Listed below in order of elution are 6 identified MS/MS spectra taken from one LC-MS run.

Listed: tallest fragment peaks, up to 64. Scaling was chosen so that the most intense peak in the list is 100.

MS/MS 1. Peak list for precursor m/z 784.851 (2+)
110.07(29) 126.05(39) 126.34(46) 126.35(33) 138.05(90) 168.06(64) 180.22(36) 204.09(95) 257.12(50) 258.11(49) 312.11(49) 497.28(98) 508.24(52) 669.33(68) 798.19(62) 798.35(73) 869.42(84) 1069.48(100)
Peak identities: y5+ = 497.28, y7+ +GD = 669.33, y9+ +AE = 869.42, y11+ +AE = 1069.48, b3+ +GEA = 258.11, internal GQA = 257.12
Ranking:
* GEAGGQAEAEGDAPGPR (confidence 0.90)
Calculated monoisotopic mass: 1567.6863 Da | Explained intensity: 40% | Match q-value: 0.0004

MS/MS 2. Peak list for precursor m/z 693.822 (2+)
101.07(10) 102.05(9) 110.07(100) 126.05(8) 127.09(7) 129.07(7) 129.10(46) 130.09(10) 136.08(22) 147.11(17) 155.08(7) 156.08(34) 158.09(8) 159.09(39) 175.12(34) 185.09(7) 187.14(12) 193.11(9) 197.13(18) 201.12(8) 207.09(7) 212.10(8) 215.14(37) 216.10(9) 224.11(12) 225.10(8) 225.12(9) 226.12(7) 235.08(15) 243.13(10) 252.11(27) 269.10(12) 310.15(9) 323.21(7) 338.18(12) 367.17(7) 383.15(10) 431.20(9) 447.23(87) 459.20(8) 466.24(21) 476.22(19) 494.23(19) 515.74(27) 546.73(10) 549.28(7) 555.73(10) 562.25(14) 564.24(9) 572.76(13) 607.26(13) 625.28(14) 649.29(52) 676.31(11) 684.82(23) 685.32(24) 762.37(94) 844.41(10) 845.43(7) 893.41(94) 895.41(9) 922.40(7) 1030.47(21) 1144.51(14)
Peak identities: y1+ +R = 175.12, y4+ +TGN = 447.23, y5+ +D = 562.25, y6+ +S = 649.29, y7+ +L = 762.37, y8+ +M = 893.41, y9+ +H = 1030.47, y9++ = 515.74, y10+ +N = 1144.51, y10++ = 572.76, b2+ +EL = 243.13, b4+ +NH = 494.23, b5+ +M = 625.28, y1-NH3+ = 158.09, y10-NH3++ = 564.24, b2-H2O+ = 225.12, b4-H2O+ = 476.22, b5-H2O+ = 607.26, b8-H2O+ = 922.40, a1+ = 102.05, a2+ = 215.14, a4+ = 466.24, precursor-H2O++ = 684.82, precursor-NH3++ = 685.32, internal LS = 201.12, internal NH-CO = 224.11, internal NH = 252.11, internal HM = 269.10, internal NHM = 383.15, imm(H) = 110.07
Ranking:
* ELNHMLSDTGNR (confidence 0.99)
Calculated monoisotopic mass: 1385.6358 Da | Explained intensity: 67% | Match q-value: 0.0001

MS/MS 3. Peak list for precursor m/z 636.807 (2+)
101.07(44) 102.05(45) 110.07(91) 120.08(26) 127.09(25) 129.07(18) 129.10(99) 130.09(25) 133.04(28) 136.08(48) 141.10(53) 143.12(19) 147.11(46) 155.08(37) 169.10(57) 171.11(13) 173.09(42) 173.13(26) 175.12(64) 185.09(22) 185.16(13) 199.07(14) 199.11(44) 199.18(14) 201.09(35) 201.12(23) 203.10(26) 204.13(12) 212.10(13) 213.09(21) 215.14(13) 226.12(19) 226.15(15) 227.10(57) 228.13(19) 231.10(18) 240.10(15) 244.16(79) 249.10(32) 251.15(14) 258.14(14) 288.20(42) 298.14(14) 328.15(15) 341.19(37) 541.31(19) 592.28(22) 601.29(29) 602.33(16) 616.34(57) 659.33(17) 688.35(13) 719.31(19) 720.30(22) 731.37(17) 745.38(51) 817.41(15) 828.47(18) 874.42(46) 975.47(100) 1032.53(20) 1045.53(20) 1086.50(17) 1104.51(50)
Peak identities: y1+ +R = 175.12, y2+ +L = 288.20, y6+ = 616.34, y7+ +E = 745.38, y8+ +E = 874.42, y9+ +T = 975.47, y10+ +E = 1104.51, y11++ +P = 601.29, b2+ +AP = 169.10, b3+ +E = 298.14, y5-H2O+ = 541.31, y10-H2O+ = 1086.50, y11-H2O++ = 592.28, a2+ = 141.10, internal PET = 328.15, imm(E) = 102.05
Ranking:
* APETEEGAAELR (confidence 0.99)
Calculated monoisotopic mass: 1271.5994 Da | Explained intensity: 34% | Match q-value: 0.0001

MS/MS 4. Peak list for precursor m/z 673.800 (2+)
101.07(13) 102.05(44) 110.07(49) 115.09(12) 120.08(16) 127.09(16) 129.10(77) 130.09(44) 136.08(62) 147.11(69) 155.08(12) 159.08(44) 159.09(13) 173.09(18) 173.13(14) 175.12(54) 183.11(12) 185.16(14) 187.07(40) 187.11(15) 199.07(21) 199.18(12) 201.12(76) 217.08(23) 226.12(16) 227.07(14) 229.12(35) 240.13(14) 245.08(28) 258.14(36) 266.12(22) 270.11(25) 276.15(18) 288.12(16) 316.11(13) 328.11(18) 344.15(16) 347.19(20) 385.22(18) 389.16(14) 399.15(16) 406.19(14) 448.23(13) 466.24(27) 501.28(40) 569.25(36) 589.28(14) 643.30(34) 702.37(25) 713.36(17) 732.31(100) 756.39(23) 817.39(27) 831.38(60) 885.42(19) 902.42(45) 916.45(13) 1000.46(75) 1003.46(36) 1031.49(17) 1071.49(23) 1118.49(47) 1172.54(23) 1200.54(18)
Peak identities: y1+ +R = 175.12, y4+ +NHY = 589.28, y5+ +L = 702.37, y6+ +D = 817.39, y7+ +V = 916.45, y8+ +D = 1031.49, b2+ +DA = 187.07, b3+ +E = 316.11, a2+ = 159.08, a3+ = 288.12, internal EDV = 344.15, imm(E) = 102.05, imm(H) = 110.07, imm(Y) = 136.08
Ranking:
* DAEDVDLNHYR (confidence 0.99)
Calculated monoisotopic mass: 1345.5899 Da | Explained intensity: 23% | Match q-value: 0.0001
Likely interfering peptide: RLDEELEDAEK [z=2] - y1+ = 147.11, y2+ = 276.15, y3+ = 347.19, b3+ = 385.22, b5+ = 643.30, b6+ = 756.39, b8+ = 1000.46, b9+ = 1071.49, b10+ = 1200.54

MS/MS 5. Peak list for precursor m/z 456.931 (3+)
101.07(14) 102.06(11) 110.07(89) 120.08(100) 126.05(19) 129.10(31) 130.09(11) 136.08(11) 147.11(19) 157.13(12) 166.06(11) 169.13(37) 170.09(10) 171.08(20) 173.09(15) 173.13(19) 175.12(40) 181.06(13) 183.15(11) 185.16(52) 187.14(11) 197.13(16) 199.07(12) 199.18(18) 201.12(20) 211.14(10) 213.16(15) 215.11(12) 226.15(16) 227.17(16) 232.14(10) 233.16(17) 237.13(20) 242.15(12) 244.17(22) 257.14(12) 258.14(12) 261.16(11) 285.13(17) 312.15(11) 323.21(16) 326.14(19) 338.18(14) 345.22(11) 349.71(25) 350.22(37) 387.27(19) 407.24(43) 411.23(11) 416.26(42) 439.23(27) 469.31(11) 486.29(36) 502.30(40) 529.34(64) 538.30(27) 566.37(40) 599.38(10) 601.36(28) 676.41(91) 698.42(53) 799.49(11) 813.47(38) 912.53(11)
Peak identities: y1+ +R = 175.12, y2+ +G = 232.14, y3+ +L = 345.22, y4+ +A = 416.26, y5+ +I = 529.34, y6+ +F = 676.41, y7+ +H = 813.47, y7++ = 407.24, y8+ +V = 912.53, y2-NH3+ = 215.11, b2-NH3+ = 199.07, b4-H2O+ = 326.14, b5-H2O+ = 439.23, b6-H2O+ = 538.30, b7-H2O++ = 338.18, a1+ = 101.07, internal IV-CO = 185.16, internal IV = 213.16, internal FI-CO = 233.16, internal VH = 237.13, internal GAI = 242.15, internal HF-CO = 257.14, internal FI = 261.16, internal HF = 285.13, internal IVH = 350.22, imm(H) = 110.07, imm(F) = 120.08
Ranking:
* QSGAIVHFIALGR (confidence 0.99)
Calculated monoisotopic mass: 1367.7674 Da | Explained intensity: 55% | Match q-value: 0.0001

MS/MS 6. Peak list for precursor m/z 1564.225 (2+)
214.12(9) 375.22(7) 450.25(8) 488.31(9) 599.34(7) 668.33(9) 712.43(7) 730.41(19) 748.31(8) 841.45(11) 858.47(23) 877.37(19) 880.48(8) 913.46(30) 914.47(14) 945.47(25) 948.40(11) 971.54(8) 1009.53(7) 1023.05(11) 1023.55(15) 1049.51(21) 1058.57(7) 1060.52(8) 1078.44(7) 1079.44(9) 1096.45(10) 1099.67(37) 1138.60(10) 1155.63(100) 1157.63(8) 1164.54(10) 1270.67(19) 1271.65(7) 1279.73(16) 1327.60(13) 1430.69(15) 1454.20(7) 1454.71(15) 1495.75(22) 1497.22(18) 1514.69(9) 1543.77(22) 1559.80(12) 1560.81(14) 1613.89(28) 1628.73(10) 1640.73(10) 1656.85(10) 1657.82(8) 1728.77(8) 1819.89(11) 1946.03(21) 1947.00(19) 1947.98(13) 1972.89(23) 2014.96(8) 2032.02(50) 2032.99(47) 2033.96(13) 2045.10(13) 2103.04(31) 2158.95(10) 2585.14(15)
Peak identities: y3+ +VEK = 375.22, y4+ +I = 488.31, y6+ +NQ = 730.41, y7+ +Q = 858.47, y9+ +SI = 1058.57, y10+ +P = 1155.63, y11+ +D = 1270.67, y12+ +C[Carbamidomethyl] = 1430.69, y13+ +L = 1543.77, y14+ +I = 1656.85, y17+ +PDY = 2032.02, y18+ +A = 2103.04, b10+ = 1096.45, y5-NH3+ = 599.34, y10-NH3+ = 1138.60, y17-NH3+ = 2014.96, b7-H2O+ = 748.31, b10-H2O+ = 1078.44, internal PSIQNQ = 668.33, b10-H2O+ 13C = 1079.44
Ranking:
* FMNSGQTC[Carbamidomethyl]VAPDYILC[Carbamidomethyl]DPSIQNQIVEK (confidence 0.99)
Calculated monoisotopic mass: 3126.4460 Da | Explained intensity: 37% | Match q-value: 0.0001

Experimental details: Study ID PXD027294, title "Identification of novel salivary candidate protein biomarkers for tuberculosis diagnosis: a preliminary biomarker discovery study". Source organism: Homo sapiens. Conditions of this sample: material: saliva. Proteins were proteolysed with trypsin. Fragmentation: HCD; instrument: Q Exactive.